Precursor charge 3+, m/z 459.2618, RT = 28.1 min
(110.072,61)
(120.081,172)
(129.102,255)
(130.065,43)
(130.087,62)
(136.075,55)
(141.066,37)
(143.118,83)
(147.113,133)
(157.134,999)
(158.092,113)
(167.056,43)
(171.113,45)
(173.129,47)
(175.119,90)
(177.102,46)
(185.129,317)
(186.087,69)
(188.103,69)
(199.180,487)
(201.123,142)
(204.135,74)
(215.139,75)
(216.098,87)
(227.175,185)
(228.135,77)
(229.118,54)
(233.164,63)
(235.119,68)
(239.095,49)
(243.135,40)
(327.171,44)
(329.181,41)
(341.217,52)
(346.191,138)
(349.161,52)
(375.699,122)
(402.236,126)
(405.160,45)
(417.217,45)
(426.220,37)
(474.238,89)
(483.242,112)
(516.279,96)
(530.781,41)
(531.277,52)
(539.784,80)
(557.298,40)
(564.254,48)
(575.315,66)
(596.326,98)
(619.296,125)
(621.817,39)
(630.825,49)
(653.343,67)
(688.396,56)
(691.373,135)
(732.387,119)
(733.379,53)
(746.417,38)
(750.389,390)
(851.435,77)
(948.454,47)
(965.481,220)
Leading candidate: AILLNTPHNPTGK
Conf.: 0.50
Alternatives: AILINTPHNPTGK (prob. 0.50)
The sequence fits with Ile and with Leu.
Peak identities for the leading candidate: {"immonium H": 110.072, "y1-H2O": 129.102, "y1-NH3": 130.087, "y1": 147.113, "a2": 157.134, "b2": 185.129, "int. NT-CO": 188.103, "int. IL-CO": 199.180, "y2": 204.135, "int. NT": 216.098, "int. IL": 227.175, "int. LN": 228.135, "int. PH": 235.119, "y6 2+": 327.171, "int. LNT": 329.181, "int. LLN": 341.217, "int. PHN": 349.161, "y7 2+": 375.699, "y4": 402.236, "y8-H2O 2+": 417.217, "y8 2+": 426.220, "y9-H2O 2+": 474.238, "y9 2+": 483.242, "y5": 516.279, "y10-H2O 2+": 530.781, "y10-NH3 2+": 531.277, "y10 2+": 539.784, "y11 2+": 596.326, "y6": 653.343, "y7-H2O": 732.387, "y7": 750.389, "y8": 851.435, "y9-NH3": 948.454, "y9": 965.481}

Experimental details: Protease: trypsin. Data were collected on Q Exactive HF.